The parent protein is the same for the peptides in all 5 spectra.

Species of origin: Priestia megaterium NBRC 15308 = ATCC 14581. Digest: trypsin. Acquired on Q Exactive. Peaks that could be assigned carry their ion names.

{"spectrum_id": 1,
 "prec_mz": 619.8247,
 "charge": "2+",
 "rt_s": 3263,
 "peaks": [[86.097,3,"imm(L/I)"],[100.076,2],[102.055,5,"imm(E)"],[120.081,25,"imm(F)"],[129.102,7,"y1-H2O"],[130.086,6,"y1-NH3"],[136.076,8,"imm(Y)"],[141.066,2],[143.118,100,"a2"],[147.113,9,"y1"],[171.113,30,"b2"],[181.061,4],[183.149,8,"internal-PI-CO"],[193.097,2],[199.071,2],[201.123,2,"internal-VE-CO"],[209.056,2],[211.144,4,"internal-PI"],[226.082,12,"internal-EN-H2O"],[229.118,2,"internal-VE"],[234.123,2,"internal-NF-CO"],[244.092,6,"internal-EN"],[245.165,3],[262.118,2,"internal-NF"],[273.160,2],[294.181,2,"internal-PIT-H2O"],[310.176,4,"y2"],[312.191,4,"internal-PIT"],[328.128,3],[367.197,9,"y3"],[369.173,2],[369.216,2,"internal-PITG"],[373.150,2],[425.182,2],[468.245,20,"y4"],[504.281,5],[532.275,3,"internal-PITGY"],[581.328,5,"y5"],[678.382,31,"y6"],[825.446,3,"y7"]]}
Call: AVENFPITGYK, very strong

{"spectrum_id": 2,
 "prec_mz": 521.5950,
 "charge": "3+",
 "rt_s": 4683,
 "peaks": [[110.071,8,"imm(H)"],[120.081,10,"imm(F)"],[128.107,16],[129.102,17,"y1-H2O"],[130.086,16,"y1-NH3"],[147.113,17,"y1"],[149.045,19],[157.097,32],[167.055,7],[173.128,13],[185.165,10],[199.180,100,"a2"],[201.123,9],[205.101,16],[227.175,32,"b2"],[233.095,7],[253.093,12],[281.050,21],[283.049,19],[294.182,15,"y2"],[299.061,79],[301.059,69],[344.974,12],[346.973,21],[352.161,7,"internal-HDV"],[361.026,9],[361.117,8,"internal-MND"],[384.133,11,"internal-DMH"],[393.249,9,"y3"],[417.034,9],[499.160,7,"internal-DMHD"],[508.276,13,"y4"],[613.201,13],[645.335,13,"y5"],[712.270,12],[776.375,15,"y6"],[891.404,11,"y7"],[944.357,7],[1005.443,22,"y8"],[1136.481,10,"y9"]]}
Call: LLVTMNDMHDVFK, very strong

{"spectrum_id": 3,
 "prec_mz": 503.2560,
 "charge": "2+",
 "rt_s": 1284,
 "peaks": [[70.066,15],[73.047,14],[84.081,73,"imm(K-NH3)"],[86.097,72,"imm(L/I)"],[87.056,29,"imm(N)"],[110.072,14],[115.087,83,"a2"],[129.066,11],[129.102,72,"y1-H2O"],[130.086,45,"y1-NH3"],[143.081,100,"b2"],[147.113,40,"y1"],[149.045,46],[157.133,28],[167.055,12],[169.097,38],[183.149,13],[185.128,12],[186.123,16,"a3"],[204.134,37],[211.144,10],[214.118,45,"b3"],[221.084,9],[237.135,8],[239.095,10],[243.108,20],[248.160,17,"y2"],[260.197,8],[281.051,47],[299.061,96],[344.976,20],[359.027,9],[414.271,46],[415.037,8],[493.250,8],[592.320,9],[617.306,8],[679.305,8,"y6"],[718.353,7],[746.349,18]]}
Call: AAALANMDTK, very strong
Probable co-eluting peptide: AGNIHVPIGK, 2+, precursor 503.30. Ions: b2 129.066, y2 204.134, b3 243.108, y4 414.271, b5 493.250, b6 592.320

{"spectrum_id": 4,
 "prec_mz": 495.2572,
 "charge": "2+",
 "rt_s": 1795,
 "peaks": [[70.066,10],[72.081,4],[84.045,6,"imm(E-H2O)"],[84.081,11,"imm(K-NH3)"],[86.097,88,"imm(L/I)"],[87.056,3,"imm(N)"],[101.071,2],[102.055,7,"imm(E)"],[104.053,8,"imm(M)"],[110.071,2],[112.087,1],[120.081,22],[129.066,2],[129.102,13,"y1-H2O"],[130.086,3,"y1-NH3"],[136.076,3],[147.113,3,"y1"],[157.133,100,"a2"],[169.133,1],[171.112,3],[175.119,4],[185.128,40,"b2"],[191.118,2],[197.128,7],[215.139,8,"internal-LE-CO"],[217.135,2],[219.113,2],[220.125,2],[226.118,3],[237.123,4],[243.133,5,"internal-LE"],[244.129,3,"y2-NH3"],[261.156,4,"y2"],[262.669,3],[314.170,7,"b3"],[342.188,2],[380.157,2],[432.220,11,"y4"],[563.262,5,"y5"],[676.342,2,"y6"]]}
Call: ALEIMGNNK, very strong

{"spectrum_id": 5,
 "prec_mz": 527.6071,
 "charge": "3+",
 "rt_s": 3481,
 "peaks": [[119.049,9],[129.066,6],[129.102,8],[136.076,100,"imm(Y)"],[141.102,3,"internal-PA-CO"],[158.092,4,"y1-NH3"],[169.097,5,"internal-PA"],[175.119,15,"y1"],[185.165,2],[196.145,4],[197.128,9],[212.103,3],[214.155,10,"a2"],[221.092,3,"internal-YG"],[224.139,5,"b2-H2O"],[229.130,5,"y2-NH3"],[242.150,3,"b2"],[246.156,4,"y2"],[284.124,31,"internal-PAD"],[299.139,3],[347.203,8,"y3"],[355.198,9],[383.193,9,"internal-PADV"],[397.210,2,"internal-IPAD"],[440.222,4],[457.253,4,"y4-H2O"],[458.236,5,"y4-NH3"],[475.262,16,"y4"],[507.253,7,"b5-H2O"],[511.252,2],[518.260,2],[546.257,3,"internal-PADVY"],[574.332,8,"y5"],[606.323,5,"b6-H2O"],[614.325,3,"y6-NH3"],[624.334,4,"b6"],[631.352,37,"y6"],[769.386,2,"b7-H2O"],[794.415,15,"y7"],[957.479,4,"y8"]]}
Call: QIPADVYYGVQTAR, very strong

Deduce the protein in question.
Aspartate ammonia-lyase (aspA, A0A0B6AE45).

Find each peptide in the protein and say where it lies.
QIPADVYYGVQTAR (19-32), AVENFPITGYK (33-43), AAALANMDTK (58-67), ALEIMGNNK (118-126), LLVTMNDMHDVFK (163-175).

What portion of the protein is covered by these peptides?
In residues: 57 of 476, or 12%.